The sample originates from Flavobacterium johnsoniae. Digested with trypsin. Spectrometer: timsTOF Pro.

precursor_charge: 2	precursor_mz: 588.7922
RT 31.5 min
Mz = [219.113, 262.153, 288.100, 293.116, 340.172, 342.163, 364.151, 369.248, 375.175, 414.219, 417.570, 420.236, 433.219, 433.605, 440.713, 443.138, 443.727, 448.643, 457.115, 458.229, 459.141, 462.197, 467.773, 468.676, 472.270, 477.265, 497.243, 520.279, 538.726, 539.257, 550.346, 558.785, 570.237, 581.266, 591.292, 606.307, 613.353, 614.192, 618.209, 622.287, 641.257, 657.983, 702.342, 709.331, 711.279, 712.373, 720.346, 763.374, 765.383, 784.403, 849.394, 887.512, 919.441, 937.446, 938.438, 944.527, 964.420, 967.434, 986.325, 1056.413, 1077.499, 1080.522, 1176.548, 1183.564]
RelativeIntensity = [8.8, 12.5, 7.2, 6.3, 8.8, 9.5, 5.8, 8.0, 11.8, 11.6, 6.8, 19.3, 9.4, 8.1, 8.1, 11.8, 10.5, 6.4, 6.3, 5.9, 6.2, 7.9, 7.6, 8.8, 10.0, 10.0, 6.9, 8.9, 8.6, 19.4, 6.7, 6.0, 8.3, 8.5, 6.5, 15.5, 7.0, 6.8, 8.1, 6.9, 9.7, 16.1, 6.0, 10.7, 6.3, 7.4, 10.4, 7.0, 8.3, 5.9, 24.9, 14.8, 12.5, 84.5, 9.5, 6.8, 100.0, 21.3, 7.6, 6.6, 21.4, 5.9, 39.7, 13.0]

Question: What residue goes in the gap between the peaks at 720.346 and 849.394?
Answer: Subtraction gives 129.048, which matches the residue mass of glutamate (E) (129.043).

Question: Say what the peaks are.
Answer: y4 = 606.307, y5 = 720.346, y6 = 849.394, y7 = 964.420, y8 = 1077.499, y8²⁺ = 539.257

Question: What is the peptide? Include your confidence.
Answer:
#1 VIDENWIC(cam)K - 99%

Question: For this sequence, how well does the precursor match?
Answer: Computed m/z 588.7895, giving +4.5 ppm error.

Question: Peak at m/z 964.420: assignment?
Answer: m/z 964.420 corresponds to y7, i.e. the last 7 residues (DENWICK), charge 1+.